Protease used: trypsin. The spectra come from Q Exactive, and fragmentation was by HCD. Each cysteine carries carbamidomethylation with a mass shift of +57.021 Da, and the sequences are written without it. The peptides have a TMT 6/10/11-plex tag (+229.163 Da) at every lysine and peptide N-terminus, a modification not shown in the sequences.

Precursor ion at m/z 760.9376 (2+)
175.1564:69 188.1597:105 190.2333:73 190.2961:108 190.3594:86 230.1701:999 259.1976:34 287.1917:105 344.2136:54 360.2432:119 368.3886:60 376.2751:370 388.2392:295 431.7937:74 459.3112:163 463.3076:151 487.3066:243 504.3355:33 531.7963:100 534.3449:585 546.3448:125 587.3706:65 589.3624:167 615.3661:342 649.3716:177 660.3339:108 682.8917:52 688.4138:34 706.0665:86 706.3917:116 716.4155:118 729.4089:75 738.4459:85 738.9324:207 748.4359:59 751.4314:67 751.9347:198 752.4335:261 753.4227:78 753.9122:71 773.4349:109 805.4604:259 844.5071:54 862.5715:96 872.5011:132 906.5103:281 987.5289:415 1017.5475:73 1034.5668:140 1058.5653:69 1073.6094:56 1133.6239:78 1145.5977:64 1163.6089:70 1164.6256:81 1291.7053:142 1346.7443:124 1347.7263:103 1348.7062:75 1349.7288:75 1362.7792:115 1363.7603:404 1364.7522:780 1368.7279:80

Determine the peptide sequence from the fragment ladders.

The precursor appears at m/z 760.9376 with charge 2+; its neutral mass is 1519.861 Da.

y series, read from the C-terminus, beginning at water plus a proton (19.018):
y1 376.2751: +357.2573 = K(+229.16)
y2 463.3076: +87.0325 = S
y3 534.3449: +71.0373 = A
y4 649.3716: +115.0267 = D
y5 748.4359: +99.0643 = V
y6 805.4604: +57.0245 = G
y7 906.5103: +101.0499 = T
y8 1034.5668: +128.0565 = Q
Interval from the last y ion to the full peptide (MH+): 486.30 = a gap that could be R + T, after taking off the terminal +229.16

From the N-terminus, the b series, with one proton (1.007) as its origin:
b1 287.1917: +286.1844 = G with the terminal +229.16
b2 388.2392: +101.0475 = T
b3 487.3066: +99.0674 = V
b4 615.3661: +128.0595 = Q
b5 716.4155: +101.0494 = T
b6 773.4349: +57.0194 = G
b7 872.5011: +99.0662 = V
b8 987.5289: +115.0278 = D
b9 1058.5653: +71.0364 = A
b10 1145.5977: +87.0324 = S
Difference between MH+ less water and the last b ion: 357.26 = K(+229.16)

Match: GTVQTGVDASK, calculated mass 1519.861 Da.

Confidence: 99%
Ions assigned: 376.28 y1, 463.31 y2, 534.34 y3, 649.37 y4, 748.44 y5, 805.46 y6, 906.51 y7, 1034.57 y8, 287.19 b1, 388.24 b2, 487.31 b3, 615.37 b4, 716.42 b5, 773.43 b6, 872.50 b7, 987.53 b8, 1058.57 b9, 1145.60 b10, 1017.55 y8-NH3, 259.20 a1, 360.24 a2, 459.31 a3, 587.37 a4, 688.41 a5, 844.51 a7, 751.93 precursor-H2O(2+), 230.17 intact tag, 752.43 precursor-H2O(2+) M+1